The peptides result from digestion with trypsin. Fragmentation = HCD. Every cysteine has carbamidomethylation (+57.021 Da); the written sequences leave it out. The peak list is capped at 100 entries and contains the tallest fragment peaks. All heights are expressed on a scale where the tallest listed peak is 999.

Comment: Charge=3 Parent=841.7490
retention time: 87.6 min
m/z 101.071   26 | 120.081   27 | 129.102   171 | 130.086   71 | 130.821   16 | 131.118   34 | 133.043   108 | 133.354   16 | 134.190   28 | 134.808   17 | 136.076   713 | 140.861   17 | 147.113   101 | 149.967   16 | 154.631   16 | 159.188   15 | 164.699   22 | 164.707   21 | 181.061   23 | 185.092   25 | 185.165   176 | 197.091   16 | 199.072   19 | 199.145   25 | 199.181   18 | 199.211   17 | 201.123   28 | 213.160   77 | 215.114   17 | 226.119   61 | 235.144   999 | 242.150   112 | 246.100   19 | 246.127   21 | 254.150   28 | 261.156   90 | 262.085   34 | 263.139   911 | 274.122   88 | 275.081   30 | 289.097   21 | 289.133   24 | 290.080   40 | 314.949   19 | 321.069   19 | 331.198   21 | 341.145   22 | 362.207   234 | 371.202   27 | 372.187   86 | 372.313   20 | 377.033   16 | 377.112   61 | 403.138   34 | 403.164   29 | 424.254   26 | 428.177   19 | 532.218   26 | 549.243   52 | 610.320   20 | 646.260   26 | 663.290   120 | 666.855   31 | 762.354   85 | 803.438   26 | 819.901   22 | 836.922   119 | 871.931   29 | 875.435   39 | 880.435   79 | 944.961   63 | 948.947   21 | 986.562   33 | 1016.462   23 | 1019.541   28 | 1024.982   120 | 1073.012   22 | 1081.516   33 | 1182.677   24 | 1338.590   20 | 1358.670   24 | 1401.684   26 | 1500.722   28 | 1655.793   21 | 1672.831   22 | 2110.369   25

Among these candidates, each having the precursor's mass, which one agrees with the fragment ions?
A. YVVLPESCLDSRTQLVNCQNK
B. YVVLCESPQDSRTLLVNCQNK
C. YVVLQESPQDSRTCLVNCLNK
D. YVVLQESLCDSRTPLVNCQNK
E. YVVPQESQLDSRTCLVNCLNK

Selected: B, YVVLCESPQDSRTLLVNCQNK. Matched fragment ions of the b and y series: 10 for A, 15 for B, 6 for C, 10 for D and 5 for E.

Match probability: 99%
Peak identities: Imm-Q (101.071), y1-H2O (129.102), y1-NH3 (130.086), Imm-C(cam) (133.043), Imm-Y (136.076), y1 (147.113), internal-SP (185.092), internal-VL-CO (185.165), internal-VV (199.145), internal-VL (213.160), internal-PQ (226.119), a2 (235.144), internal-LC-CO (246.127), y2 (261.156), internal-CE-CO (262.085), b2 (263.139), internal-LC (274.122), internal-NC (275.081), internal-CQ (289.097), internal-CE (290.080), internal-PQD (341.145), b3 (362.207), y3-H2O (371.202), y3-NH3 (372.187), internal-CES (377.112), internal-NCQ (403.138), internal-LCE (403.164), internal-SPQD (428.177), y4-NH3 (532.218), y4 (549.243), y5-NH3 (646.260), y5 (663.290), y11 2+ (666.855), y6 (762.354), y14 2+ (836.922), y15-NH3 2+ (871.931), y7 (875.435), y15 2+ (880.435), y16 2+ (944.961), y17-NH3 2+ (1016.462), y17 2+ (1024.982), y18-NH3 2+ (1073.012), y18 2+ (1081.516), y14 (1672.831)